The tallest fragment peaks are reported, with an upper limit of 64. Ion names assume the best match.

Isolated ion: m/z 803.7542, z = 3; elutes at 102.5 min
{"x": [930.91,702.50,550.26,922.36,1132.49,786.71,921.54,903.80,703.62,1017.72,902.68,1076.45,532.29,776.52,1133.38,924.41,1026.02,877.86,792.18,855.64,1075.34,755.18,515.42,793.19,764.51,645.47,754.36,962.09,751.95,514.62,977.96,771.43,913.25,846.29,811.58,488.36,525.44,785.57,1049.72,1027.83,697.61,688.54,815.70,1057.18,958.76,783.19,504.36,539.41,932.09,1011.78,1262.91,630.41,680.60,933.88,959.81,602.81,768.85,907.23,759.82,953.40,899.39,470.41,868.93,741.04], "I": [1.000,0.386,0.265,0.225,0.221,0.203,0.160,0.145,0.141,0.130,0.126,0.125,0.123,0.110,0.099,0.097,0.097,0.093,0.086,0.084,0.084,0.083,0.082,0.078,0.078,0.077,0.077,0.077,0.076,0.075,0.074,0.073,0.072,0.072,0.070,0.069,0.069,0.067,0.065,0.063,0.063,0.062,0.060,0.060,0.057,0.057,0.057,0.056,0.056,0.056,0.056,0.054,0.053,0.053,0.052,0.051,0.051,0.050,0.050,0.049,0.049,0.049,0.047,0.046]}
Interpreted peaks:
- y6, 645.47
- y7 +G, 702.50
- y8 +L, 815.70
- y9 +S, 902.68
- y10 +F, 1049.72
- y17^2+, 930.91
- b5, 550.26
- b18^2+, 962.09
- b19^2+ +Q, 1026.02
- b21^2+ +VI, 1132.49
- y4-NH3, 470.41
- b5-H2O, 532.29
- y7 M+1, 703.62
Top candidate: FDSSLPQNQPFVFSLGTGQVIK
Estimated probability: 0.90
Next best: -
Modifications: none
Chemical formula: C111H169N27O33
Bond coverage: 9 of 21
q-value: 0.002
Source protein: Peptidyl-prolyl cis-trans isomerase FKBP2 (FKBP2, P26885)
Location: 66-87
Taxon: Homo sapiens
Order not fixed by the main ion series: F1-L5, P6-V12, T17-G18, V20-I21

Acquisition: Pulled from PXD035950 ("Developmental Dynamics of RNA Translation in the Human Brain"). Sample source (organism): Homo sapiens. Recorded for this sample: material: neurons. Proteins were subjected to digestion with trypsin. Measured on LTQ Orbitrap Velos (CID). Expect fragment mass errors of up to 0.5 m/z.